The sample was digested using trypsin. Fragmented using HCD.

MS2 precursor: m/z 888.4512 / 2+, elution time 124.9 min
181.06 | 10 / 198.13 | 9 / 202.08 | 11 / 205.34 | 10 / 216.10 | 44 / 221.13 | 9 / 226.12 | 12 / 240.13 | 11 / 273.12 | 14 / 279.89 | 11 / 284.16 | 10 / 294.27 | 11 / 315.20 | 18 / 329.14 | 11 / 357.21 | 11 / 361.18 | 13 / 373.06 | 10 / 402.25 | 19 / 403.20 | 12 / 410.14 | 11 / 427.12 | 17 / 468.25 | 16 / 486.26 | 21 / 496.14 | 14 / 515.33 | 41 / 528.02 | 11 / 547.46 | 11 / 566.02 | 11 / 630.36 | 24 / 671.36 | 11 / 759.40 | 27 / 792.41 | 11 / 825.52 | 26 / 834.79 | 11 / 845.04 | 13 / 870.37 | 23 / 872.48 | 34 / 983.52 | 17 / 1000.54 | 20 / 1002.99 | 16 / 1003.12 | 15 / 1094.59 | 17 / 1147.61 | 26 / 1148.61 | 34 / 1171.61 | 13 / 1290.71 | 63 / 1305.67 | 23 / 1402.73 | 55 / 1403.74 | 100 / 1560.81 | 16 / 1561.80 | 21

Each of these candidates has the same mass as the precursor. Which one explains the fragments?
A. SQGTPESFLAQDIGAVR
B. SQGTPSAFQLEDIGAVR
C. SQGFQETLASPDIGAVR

Option B, SQGTPSAFQLEDIGAVR. Ion types: b and y; matched: 8 for A, 12 for B and 6 for C.

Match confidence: very strong, 99%
Peak annotations: 216.10 is b2, 273.12 is b3, 402.25 is y4, 403.20 is internal PSAF, 515.33 is y5, 630.36 is y6, 759.40 is y7, 872.48 is y8, 983.52 is y9-NH3, 1000.54 is y9, 1147.61 is y10, 1148.61 is y10 M+1, 1305.67 is y12, 1402.73 is y13, 1560.81 is y15, 1561.80 is y15 M+1